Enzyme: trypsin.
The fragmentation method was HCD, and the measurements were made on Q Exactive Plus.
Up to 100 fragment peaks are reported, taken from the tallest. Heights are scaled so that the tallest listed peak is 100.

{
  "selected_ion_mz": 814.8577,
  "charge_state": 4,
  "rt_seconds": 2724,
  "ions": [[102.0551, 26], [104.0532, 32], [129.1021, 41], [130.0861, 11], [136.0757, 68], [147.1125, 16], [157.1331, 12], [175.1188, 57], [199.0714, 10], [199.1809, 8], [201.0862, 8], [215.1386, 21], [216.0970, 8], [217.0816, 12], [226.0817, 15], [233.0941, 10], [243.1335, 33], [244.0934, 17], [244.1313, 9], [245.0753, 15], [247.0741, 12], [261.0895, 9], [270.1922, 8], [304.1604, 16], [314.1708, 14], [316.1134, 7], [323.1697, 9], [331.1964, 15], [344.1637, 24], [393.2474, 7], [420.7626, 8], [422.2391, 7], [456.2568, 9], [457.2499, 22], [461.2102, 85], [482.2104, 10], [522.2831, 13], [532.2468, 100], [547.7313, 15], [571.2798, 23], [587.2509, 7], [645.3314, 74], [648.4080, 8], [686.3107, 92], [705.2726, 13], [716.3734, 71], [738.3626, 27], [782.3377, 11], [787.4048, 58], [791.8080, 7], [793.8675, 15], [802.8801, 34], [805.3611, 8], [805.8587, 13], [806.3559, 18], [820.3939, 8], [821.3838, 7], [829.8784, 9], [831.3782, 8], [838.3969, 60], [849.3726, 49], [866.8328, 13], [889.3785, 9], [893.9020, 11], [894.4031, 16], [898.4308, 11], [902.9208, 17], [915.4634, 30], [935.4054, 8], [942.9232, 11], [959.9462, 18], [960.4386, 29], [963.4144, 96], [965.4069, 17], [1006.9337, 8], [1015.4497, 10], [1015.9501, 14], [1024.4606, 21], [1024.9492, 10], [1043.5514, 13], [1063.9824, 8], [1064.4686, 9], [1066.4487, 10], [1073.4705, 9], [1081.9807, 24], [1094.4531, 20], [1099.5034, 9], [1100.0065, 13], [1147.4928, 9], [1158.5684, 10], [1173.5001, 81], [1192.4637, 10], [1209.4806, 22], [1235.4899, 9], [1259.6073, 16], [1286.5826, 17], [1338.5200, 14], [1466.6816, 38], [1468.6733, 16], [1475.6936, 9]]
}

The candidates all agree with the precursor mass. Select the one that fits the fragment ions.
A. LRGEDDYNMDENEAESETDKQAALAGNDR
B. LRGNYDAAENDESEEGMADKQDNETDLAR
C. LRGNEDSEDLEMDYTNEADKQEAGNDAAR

A fits best. Matches among the b and y ions: 31 for A, 2 for B and 3 for C.

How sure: near certain, 99%
Marked peaks: 532.2468 y5, 963.4144 b8, 686.3107 b6, 461.2102 y4, 645.3314 y6, 716.3734 y7, 136.0757 immonium Y, 838.3969 y16^2, 787.4048 y8, 175.1188 y1, 849.3726 b7, 802.8801 y15^2, 104.0532 immonium M, 915.4634 y9, 738.3626 y14^2, 102.0551 immonium E, 1081.9807 y20^2, 571.2798 b5, 1209.4806 b10, 1024.4606 y19^2, 1094.4531 b9, 959.9462 y18^2, 244.0934 int EN, 902.9208 y17^2, 894.4031 y17-NH3^2, 547.7313 b9^2, 245.0753 int ED, 226.0817 int EN-H2O, 793.8675 y15-H2O^2, 1338.5200 b11, 1015.9501 y19-NH3^2, 522.2831 y10^2, 1043.5514 y10, 247.0741 int MD, 217.0816 int ES, 893.9020 y17-H2O^2, 898.4308 y9-NH3, 1015.4497 y19-H2O^2, 1192.4637 b10-NH3, 199.0714 int ES-H2O, 482.2104 b8^2, 1147.4928 y21^2, 456.2568 b4, 1475.6936 y14, 829.8784 y16-NH3^2, 1235.4899 b21^2, 323.1697 y6^2, 1073.4705 y20-NH3^2, 244.1313 int DK, 201.0862 int EA, 270.1922 b2, 216.0970 int EN-CO, 821.3838 a7